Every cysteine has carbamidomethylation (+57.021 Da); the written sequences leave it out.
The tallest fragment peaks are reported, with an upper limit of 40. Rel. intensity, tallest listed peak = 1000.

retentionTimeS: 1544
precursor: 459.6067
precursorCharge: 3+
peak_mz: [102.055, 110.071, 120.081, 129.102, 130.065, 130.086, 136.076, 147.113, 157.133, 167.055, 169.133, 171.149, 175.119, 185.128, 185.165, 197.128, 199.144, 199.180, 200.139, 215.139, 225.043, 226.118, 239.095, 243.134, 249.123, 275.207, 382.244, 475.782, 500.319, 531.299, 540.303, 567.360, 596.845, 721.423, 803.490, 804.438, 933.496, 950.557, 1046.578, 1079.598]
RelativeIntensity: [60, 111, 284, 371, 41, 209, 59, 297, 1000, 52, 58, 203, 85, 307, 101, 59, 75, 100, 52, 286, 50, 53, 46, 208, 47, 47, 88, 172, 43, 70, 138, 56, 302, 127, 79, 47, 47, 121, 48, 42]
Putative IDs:
1. ALLEFFRPQKK (secure)
Elemental formula: C66H105N17O15
Calculated monoisotopic mass: 1375.7976 Da
Backbone bonds with an ion: 7 of 10
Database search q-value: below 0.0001
From protein: Cell division topological specificity factor (minE, B6EIV6)
Taxon: Aliivibrio salmonicida
Peak annotations: E immonium at 102.055, F immonium at 120.081, y1-H2O at 129.102, y1-NH3 at 130.086, y1 at 147.113, a2 at 157.133, b2 at 185.128, int. LE-CO at 215.139, int. PQ at 226.118, int. LE at 243.134, y2 at 275.207, y7^2 at 475.782, y4 at 500.319, y8-H2O^2 at 531.299, y8^2 at 540.303, y9^2 at 596.845, y6 at 803.490, y7 at 950.557, y8 at 1079.598

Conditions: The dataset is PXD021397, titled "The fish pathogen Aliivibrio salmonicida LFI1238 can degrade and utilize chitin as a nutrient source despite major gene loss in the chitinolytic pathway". The sample is from Aliivibrio salmonicida LFI1238. Conditions of this sample: strain: LFI1238; medium: minimal medium with 1% beta-chitin as sole carbon source; time: mid-exponential phase. Cleaved with trypsin. Mass spectrometer: Q Exactive. Fragmentation method: HCD.